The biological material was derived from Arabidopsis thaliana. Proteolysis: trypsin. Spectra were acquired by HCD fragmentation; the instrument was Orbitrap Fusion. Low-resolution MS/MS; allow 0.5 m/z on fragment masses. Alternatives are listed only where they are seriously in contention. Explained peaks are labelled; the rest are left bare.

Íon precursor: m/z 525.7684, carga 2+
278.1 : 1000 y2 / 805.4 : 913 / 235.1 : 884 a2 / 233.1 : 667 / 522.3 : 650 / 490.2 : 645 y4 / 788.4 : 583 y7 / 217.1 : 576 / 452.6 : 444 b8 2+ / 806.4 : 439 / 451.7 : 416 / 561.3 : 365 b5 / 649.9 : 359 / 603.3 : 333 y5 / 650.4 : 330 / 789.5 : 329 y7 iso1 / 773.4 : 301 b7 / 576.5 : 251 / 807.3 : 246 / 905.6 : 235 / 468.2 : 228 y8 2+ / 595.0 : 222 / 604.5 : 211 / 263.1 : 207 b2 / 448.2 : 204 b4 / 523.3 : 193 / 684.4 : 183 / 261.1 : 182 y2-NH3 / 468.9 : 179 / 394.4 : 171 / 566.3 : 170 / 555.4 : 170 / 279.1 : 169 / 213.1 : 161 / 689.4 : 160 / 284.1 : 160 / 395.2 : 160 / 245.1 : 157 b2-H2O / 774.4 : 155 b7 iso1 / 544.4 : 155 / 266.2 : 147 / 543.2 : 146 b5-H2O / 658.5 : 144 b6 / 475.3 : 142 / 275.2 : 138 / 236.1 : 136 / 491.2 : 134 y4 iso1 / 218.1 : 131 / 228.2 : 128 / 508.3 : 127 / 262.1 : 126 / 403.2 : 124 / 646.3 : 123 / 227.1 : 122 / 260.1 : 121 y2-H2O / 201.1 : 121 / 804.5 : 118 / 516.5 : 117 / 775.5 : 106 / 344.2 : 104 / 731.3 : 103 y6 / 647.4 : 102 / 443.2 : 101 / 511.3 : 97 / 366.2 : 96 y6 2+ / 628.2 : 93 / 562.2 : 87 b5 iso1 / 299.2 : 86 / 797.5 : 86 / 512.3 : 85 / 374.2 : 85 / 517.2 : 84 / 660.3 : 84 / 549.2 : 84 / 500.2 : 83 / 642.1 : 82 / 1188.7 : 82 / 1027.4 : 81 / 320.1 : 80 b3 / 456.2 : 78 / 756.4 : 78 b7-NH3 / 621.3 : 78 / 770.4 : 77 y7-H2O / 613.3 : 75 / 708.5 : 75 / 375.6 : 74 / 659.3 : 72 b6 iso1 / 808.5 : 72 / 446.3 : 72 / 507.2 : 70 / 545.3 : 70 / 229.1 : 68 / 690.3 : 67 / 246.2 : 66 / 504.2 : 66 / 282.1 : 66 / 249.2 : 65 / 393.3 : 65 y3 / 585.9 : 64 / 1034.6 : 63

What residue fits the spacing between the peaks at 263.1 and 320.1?
Gap: 57.0 | Match: glycine (G) | Residue mass: 57.0

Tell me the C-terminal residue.
That is lysine (K).

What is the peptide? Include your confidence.
DFGKLPDMK (very high)